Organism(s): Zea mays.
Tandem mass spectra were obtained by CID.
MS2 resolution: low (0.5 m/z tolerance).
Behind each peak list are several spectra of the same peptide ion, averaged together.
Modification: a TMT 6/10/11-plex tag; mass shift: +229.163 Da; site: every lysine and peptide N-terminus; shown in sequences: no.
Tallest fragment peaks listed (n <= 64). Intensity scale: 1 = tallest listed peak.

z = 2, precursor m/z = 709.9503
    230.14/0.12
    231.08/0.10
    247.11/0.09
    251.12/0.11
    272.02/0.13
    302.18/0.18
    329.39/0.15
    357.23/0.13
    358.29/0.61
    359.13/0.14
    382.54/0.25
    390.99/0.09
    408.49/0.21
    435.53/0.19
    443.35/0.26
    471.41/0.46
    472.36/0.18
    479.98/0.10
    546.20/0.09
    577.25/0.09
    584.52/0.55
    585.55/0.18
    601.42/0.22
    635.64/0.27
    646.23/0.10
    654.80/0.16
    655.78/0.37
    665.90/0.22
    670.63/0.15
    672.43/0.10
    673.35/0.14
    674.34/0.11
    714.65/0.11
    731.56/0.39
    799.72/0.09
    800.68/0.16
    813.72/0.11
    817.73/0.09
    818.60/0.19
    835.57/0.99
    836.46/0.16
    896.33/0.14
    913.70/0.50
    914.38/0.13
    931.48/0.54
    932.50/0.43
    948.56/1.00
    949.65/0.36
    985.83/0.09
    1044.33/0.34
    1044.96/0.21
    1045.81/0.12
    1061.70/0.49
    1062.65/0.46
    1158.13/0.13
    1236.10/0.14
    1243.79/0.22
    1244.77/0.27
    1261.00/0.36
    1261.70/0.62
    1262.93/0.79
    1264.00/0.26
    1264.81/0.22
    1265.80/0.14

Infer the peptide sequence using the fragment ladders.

The 2+ precursor ion, m/z 709.9503, has neutral mass 1417.886 Da.

Starting from water plus a proton (19.018), the y series reads from the C-terminus:
y? 601.42: +582.40 = a gap (residues unknown)
y? 835.57: +234.15 = a gap (residues unknown)
y? 948.56: +112.99 = L/I
y? 1061.70: +113.14 = L/I
From the end of the y ladder to the whole peptide (MH+): 357.19 = Q with the terminal +229.16

The b-ion series, read from the N-terminus, with a start of 1.007 (one proton):
b1 358.29: +357.28 = Q with the terminal +229.16
b2 471.41: +113.12 = L/I
b3 584.52: +113.11 = L/I
b4 731.56: +147.04 = F
b5 818.60: +87.04 = S
b6 931.48: +112.88 = L/I
b? 1244.77: +313.29 = a gap (residues unknown)
From the last b ion to the whole peptide (MH+ - H2O): 156.11 = R

What the steps support is QLLFSL<gap 313.29>R; they leave the rest open. L is written for L/I.

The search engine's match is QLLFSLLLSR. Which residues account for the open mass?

313.29 = LLS (calculated 313.200)
Peptide mass: 1417.886 Da (calculated).

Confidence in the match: 0.99
Fragment assignments:
* 601.42 = y(5)
* 835.57 = y(7)
* 948.56 = y(8)
* 1061.70 = y(9)
* 358.29 = b(1)
* 471.41 = b(2)
* 584.52 = b(3)
* 731.56 = b(4)
* 818.60 = b(5)
* 931.48 = b(6)
* 1244.77 = b(9)
* 357.23 = y(3)-H2O
* 714.65 = b(4)-NH3
* 913.70 = b(6)-H2O
* 443.35 = a(2)
* 359.13 = b(1) isotope
* 472.36 = b(2) isotope
* 585.55 = b(3) isotope
* 836.46 = y(7) isotope
* 949.65 = y(8) isotope